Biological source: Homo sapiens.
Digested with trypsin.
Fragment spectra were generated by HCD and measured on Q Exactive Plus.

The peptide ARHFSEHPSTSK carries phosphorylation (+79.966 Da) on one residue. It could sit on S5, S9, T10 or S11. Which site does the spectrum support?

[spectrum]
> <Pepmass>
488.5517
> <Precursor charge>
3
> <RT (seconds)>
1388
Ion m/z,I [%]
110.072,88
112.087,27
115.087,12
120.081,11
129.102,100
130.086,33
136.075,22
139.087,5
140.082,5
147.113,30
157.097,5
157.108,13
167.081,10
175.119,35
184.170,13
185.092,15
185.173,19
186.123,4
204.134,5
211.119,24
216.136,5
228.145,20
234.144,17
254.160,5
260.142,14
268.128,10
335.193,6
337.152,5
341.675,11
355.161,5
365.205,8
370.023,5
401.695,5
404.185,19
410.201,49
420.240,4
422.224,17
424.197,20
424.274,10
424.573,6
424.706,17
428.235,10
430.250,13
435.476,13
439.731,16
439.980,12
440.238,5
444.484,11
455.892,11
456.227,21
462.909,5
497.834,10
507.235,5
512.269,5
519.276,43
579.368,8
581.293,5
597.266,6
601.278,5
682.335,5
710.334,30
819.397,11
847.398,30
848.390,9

Take y5++ at 260.142, y4 at 422.224 and y5 at 519.276: this evidence fits S5 and not S9. Supporting ion data: y5++ at 260.142, y4 at 422.224 and y5 at 519.276. Fit: S5, not T10. Putting the modification on S5 matches y2 at 234.144, y4 at 422.224 and y5 at 519.276; putting it on S11 does not. The site of modification is S5; the peptide is ARHFS[Phospho]EHPSTSK.

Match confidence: 0.99
Labelled peaks: 110.072 immonium H, 112.087 immonium R-NH3, 120.081 immonium F, 129.102 y1-H2O, 130.086 y1-NH3, 147.113 y1, 157.097 int PS-CO, 167.081 int PS-H2O, 185.092 int PS, 211.119 b2-NH3, 216.136 y2-H2O, 228.145 b2, 234.144 y2, 260.142 y5++, 335.193 y3, 365.205 b3, 422.224 y4, 424.197 b7-H3PO4++, 455.892 p-H3PO4+++, 512.269 b4, 519.276 y5, 581.293 b5-H3PO4, 710.334 b6-H3PO4, 847.398 b7-H3PO4